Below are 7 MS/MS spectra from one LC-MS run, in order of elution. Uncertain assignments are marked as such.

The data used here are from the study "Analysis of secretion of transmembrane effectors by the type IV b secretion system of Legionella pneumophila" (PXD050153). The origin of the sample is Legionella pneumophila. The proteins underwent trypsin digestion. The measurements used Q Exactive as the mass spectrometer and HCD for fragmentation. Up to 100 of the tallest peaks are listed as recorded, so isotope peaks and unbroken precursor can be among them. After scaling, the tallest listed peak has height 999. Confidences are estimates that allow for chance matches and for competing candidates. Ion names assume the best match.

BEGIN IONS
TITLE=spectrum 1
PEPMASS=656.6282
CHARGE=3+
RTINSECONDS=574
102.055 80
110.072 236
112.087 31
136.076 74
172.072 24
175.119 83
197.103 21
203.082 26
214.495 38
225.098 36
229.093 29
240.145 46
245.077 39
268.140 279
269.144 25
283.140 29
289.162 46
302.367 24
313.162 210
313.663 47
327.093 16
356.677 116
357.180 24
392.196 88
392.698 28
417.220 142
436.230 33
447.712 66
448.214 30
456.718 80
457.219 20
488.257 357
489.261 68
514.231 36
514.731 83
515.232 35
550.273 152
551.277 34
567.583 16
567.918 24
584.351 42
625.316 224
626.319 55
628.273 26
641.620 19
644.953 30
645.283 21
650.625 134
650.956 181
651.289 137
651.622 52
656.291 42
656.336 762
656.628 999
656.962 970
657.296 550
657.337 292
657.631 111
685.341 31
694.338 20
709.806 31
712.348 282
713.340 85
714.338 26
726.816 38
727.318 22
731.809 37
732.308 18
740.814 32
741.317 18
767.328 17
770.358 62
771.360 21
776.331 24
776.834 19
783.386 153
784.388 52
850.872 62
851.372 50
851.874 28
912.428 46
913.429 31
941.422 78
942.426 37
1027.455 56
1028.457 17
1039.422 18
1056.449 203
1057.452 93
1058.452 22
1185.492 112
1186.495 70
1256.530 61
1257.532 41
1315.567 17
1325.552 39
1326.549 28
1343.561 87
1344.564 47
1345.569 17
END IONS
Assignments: 175.12 is y1, 289.16 is y2, 417.22 is y3, 488.26 is y4, 625.32 is y5, 313.16 is y5(2+), 712.35 is y6, 356.68 is y6(2+), 783.39 is y7, 392.20 is y7(2+), 912.43 is y8, 456.72 is y8(2+), 1027.46 is y9, 514.23 is y9(2+), 941.42 is b8, 1056.45 is b9, 1185.49 is b10, 1256.53 is b11, 1343.56 is b12, 740.81 is b13(2+), 776.33 is b14(2+), 694.34 is y6-H2O, 447.71 is y8-H2O(2+), 268.14 is b2-H2O, 436.23 is b4-H2O, 550.27 is b5-H2O, 713.34 is b6-H2O, 770.36 is b7-H2O, 1039.42 is b9-NH3, 1325.55 is b12-H2O, 731.81 is b13-H2O(2+), 767.33 is b14-H2O(2+), 102.06 is a1, 913.43 is a8, 1028.46 is a9, 1315.57 is a12, 650.63 is prec-H2O(3+), 650.96 is prec-NH3(3+), 656.63 is prec(3+), 197.10 is internal SH-CO, 225.10 is internal SH, 245.08 is internal DE, 283.14 is internal PAN, 110.07 is imm(H), 112.09 is imm(R-NH3), 136.08 is imm(Y), 269.14 is b2-H2O isotope, 313.66 is y5(2+) isotope, 357.18 is y6(2+) isotope, 392.70 is y7(2+) isotope, 448.21 is y8-H2O(2+) isotope, 457.22 is y8(2+) isotope, 489.26 is y4 isotope, 551.28 is b5-H2O isotope, 626.32 is y5 isotope, 651.29 is prec-NH3(3+) isotope, 651.62 is prec-NH3(3+) 2nd isotope, 656.96 is prec(3+) isotope, 657.30 is prec(3+) 2nd isotope, 657.63 is prec(3+) 3rd isotope, 714.34 is b6-H2O isotope, 732.31 is b13-H2O(2+) isotope, 741.32 is b13(2+) isotope, 771.36 is b7-H2O isotope, 776.83 is b14(2+) isotope, 784.39 is y7 isotope, 942.43 is b8 isotope, 1057.45 is b9 isotope, 1058.45 is b9 2nd isotope, 1186.50 is b10 isotope, 1257.53 is b11 isotope, 1326.55 is b12-H2O isotope, 1344.56 is b12 isotope, 1345.57 is b12 2nd isotope
Peptide call: ERPANYGH[+15.9949]DEASHAQNR
Chance of being right: 75%

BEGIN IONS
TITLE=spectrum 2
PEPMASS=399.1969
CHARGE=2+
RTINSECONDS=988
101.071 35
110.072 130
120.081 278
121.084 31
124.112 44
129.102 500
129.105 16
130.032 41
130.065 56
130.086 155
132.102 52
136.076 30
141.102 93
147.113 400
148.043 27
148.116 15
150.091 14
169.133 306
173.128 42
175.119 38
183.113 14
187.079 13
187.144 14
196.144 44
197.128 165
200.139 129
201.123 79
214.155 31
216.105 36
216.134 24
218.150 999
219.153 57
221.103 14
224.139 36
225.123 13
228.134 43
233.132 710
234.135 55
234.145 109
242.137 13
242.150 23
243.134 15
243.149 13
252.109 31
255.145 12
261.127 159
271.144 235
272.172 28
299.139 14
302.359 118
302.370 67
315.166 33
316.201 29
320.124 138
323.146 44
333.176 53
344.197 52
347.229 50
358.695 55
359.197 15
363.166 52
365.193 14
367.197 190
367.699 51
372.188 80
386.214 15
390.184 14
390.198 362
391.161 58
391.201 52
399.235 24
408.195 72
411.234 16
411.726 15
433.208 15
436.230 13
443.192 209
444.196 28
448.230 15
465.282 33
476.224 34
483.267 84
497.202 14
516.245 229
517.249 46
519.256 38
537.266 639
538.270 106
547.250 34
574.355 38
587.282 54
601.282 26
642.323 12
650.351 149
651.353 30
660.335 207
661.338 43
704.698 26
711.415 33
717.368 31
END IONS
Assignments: 147.11 is y1, 218.15 is y2, 333.18 is y3, 390.20 is y4, 537.27 is y5, 650.35 is y6, 261.13 is b2, 408.20 is b3, 129.10 is y1-H2O, 130.09 is y1-NH3, 200.14 is y2-H2O, 201.12 is y2-NH3, 315.17 is y3-H2O, 372.19 is y4-H2O, 519.26 is y5-H2O, 197.13 is b2-CH4SO, 344.20 is b3-CH4SO, 390.18 is b3-H2O, 516.25 is b5-CH4SO, 587.28 is b6-CH4SO, 233.13 is a2, 367.20 is prec-CH4SO(2+), 320.12 is internal FGD, 391.16 is internal FGDA, 433.21 is internal LFGD, 120.08 is imm(F), 121.08 is imm(F) isotope, 148.12 is y1 isotope, 219.15 is y2 isotope, 234.14 is a2 isotope, 367.70 is prec-CH4SO(2+) isotope, 391.20 is y4 isotope, 517.25 is b5-CH4SO isotope, 538.27 is y5 isotope, 651.35 is y6 isotope
Peptide call: M[+15.9949]LFGDAK
Chance of being right: 99%
Mods: oxidation on M1
Theoretical neutral mass: 796.3789 Da
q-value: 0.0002
Specificity: one end was not made by the enzyme

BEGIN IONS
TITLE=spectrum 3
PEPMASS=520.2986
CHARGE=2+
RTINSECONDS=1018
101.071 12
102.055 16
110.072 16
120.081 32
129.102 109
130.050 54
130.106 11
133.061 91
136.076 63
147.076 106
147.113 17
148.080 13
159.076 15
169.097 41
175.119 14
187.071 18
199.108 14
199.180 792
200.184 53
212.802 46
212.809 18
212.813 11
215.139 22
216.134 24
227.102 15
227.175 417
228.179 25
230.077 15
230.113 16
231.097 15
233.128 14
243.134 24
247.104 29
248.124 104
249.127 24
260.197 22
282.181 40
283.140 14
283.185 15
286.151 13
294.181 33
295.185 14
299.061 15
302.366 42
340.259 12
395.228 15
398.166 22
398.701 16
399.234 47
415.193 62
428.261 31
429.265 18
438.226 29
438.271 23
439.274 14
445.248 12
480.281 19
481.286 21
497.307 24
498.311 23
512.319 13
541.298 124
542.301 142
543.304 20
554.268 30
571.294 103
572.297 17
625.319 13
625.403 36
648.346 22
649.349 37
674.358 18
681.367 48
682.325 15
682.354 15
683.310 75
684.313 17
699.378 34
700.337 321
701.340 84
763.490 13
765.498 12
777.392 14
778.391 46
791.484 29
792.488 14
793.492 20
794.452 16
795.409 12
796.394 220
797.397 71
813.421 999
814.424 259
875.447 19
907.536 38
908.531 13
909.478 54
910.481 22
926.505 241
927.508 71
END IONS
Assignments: 133.06 is y1, 247.10 is y2, 415.19 is y4, 571.29 is y5, 286.15 is y5(2+), 700.34 is y6, 813.42 is y7, 926.51 is y8, 227.18 is b2, 340.26 is b3, 625.40 is b5, 793.49 is b7, 907.54 is b8, 230.08 is y2-NH3, 398.17 is y4-NH3, 554.27 is y5-NH3, 682.33 is y6-H2O, 683.31 is y6-NH3, 795.41 is y7-H2O, 796.39 is y7-NH3, 398.70 is y7-NH3(2+), 909.48 is y8-NH3, 199.18 is a2, 765.50 is a7, 169.10 is internal PA, 215.14 is internal IE-CO, 243.13 is internal IE, 283.14 is internal PAN, 399.23 is internal IER, 512.32 is internal LIER, 102.06 is imm(E), 200.18 is a2 isotope, 228.18 is b2 isotope, 572.30 is y5 isotope, 684.31 is y6-NH3 isotope, 701.34 is y6 isotope, 797.40 is y7-NH3 isotope, 814.42 is y7 isotope, 908.53 is b8 isotope, 910.48 is y8-NH3 isotope, 927.51 is y8 isotope
Peptide call: ILIERPANN
Chance of being right: 99%
Mods: none
Theoretical neutral mass: 1038.5822 Da
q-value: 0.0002
Specificity: one end was not made by the enzyme

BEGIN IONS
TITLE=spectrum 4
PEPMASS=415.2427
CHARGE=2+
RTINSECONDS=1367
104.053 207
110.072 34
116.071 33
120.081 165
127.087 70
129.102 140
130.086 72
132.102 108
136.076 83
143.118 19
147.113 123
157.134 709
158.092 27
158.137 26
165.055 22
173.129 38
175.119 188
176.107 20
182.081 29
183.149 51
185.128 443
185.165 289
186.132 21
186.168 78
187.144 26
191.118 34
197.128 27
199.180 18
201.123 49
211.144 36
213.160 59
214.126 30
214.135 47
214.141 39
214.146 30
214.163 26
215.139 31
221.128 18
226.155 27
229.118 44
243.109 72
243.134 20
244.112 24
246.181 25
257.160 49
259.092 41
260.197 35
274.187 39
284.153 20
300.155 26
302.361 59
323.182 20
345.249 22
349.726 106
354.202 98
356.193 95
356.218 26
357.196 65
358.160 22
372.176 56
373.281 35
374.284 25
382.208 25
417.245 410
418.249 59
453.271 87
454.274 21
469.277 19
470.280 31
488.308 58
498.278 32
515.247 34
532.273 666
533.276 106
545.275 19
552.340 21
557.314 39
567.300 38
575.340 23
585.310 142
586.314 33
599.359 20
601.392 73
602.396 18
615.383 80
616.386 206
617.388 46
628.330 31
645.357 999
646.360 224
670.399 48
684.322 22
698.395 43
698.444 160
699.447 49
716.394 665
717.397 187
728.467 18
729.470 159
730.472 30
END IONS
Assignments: 175.12 is y1, 274.19 is y2, 417.25 is y3, 532.27 is y4, 645.36 is y5, 323.18 is y5(2+), 716.39 is y6, 185.13 is b2, 158.09 is y1-NH3, 257.16 is y2-NH3, 515.25 is y4-NH3, 628.33 is y5-NH3, 157.13 is a2, 201.12 is internal ID-CO, 215.14 is internal E[+14.0157]V-CO, 229.12 is internal ID, 243.13 is internal E[+14.0157]V, 259.09 is internal DE[+14.0157], 300.16 is internal AID, 358.16 is internal DE[+14.0157]V, 372.18 is internal IDE[+14.0157], 158.14 is a2 isotope, 186.13 is b2 isotope, 418.25 is y3 isotope, 533.28 is y4 isotope, 646.36 is y5 isotope, 717.40 is y6 isotope
Peptide call: LAIDE[+14.0157]VR
Chance of being right: 90%
Mods: methylation on E5
Theoretical neutral mass: 828.4705 Da
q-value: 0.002

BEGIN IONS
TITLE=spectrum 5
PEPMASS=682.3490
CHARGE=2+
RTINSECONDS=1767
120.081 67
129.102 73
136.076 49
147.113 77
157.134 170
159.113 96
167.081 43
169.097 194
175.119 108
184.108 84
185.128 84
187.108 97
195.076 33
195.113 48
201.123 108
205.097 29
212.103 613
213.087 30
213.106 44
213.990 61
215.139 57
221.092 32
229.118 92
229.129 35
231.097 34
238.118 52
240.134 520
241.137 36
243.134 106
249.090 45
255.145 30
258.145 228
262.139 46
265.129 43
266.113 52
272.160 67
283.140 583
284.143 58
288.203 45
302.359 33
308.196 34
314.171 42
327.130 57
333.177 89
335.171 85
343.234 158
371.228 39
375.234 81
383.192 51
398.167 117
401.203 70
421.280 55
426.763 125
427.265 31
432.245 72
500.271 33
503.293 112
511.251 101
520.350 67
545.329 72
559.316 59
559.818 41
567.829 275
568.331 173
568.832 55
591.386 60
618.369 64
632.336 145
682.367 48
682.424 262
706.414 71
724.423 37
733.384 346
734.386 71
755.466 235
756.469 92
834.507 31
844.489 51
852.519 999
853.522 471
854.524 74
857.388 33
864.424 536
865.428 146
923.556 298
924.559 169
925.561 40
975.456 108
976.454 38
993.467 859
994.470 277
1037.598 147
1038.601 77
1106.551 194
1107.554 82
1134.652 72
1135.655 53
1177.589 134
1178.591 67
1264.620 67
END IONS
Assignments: 175.12 is y1, 288.20 is y2, 375.23 is y3, 503.29 is y4, 632.34 is y5, 733.38 is y6, 864.42 is y7, 993.47 is y8, 1106.55 is y9, 1177.59 is y10, 1264.62 is y11, 187.11 is b2, 258.15 is b3, 371.23 is b4, 500.27 is b5, 975.46 is y8-H2O, 169.10 is b2-H2O, 240.13 is b3-H2O, 159.11 is a2, 343.23 is a4, 272.16 is internal SAI, 314.17 is internal AIE, 401.20 is internal SAIE, 241.14 is b3-H2O isotope, 734.39 is y6 isotope, 865.43 is y7 isotope, 976.45 is y8-H2O isotope, 994.47 is y8 isotope, 1107.55 is y9 isotope, 1178.59 is y10 isotope
Peptide call: VSAIEMTQ[+0.9840]QSLR
Chance of being right: 98%
Mods: deamidation on Q8
Theoretical neutral mass: 1362.6813 Da
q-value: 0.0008

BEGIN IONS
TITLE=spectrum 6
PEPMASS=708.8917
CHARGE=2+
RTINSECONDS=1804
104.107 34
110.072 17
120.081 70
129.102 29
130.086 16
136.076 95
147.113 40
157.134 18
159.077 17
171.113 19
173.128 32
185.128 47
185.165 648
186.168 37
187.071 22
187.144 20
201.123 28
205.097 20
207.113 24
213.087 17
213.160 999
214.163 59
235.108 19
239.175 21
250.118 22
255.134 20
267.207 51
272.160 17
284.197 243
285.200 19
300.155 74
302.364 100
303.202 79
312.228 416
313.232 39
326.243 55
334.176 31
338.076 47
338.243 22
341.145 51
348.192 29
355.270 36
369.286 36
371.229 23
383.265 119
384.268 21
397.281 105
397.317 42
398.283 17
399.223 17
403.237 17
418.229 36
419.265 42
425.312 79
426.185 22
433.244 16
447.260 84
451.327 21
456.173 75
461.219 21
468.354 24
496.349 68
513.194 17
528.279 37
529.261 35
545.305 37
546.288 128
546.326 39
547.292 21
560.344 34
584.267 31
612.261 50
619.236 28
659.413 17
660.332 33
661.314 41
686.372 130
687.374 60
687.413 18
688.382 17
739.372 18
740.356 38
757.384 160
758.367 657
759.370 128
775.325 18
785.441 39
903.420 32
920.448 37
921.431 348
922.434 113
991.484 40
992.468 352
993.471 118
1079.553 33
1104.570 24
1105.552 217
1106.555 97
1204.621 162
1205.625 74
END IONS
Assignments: 147.11 is y1, 303.20 is y3, 418.23 is y4, 546.29 is y5, 661.31 is y6, 758.37 is y7, 921.43 is y8, 461.22 is y8(2+), 992.47 is y9, 1105.55 is y10, 1204.62 is y11, 213.16 is b2, 312.23 is b3, 425.31 is b4, 496.35 is b5, 659.41 is b6, 129.10 is y1-H2O, 130.09 is y1-NH3, 529.26 is y5-NH3, 740.36 is y7-H2O, 903.42 is y8-H2O, 185.17 is a2, 397.32 is a4, 468.35 is a5, 157.13 is internal LA-CO, 185.13 is internal LA, 207.11 is internal AY-CO, 213.09 is internal PD, 235.11 is internal AY, 284.20 is internal VLA, 326.24 is internal IVL, 341.15 is internal PDQ, 348.19 is internal LAY, 397.28 is internal IVLA, 447.26 is internal VLAY, 456.17 is internal PDQN[+0.9840], 513.19 is internal PDQN[+0.9840]G, 612.26 is internal PDQN[+0.9840]GV, 136.08 is imm(Y), 186.17 is a2 isotope, 214.16 is b2 isotope, 285.20 is internal VLA isotope, 313.23 is b3 isotope, 398.28 is internal IVLA isotope, 547.29 is y5 isotope, 759.37 is y7 isotope, 922.43 is y8 isotope, 993.47 is y9 isotope, 1106.56 is y10 isotope, 1205.63 is y11 isotope
Peptide call: VIVLAYPDQN[+0.9840]GVK
Chance of being right: 98%
Mods: deamidation on N10
Theoretical neutral mass: 1415.7660 Da
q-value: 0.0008

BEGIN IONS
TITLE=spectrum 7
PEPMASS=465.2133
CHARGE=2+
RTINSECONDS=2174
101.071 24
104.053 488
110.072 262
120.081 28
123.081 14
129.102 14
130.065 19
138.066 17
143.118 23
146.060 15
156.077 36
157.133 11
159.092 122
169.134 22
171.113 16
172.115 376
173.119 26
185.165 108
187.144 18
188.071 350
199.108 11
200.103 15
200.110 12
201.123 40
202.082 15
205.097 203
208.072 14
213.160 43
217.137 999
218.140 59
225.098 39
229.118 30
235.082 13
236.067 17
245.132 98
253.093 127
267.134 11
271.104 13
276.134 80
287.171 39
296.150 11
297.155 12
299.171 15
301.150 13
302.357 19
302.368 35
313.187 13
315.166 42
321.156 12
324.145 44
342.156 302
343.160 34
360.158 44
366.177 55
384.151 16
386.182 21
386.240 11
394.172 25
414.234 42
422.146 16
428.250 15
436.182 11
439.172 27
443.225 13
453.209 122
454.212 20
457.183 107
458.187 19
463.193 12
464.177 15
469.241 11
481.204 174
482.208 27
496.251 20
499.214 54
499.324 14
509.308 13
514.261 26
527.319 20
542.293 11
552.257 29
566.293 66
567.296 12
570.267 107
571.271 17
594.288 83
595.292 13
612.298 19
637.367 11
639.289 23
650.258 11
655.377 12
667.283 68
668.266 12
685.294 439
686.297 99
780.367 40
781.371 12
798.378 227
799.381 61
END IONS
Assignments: 205.10 is y1, 342.16 is y2, 457.18 is y3, 570.27 is y4, 685.29 is y5, 798.38 is y6, 245.13 is b2, 360.16 is b3, 324.15 is y2-H2O, 439.17 is y3-H2O, 552.26 is y4-H2O, 667.28 is y5-H2O, 780.37 is y6-H2O, 217.14 is a2, 201.12 is internal LD-CO, 225.10 is internal DH-CO, 229.12 is internal LD, 253.09 is internal DH, 366.18 is internal IDH, 481.20 is internal DIDH, 104.05 is imm(M), 110.07 is imm(H), 159.09 is imm(W), 218.14 is a2 isotope, 343.16 is y2 isotope, 458.19 is y3 isotope, 482.21 is internal DIDH isotope, 571.27 is y4 isotope, 686.30 is y5 isotope, 781.37 is y6-H2O isotope, 799.38 is y6 isotope
Peptide call: MLDIDHW
Chance of being right: 99%
Mods: none
Theoretical neutral mass: 928.4113 Da
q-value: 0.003
Specificity: one end was not made by the enzyme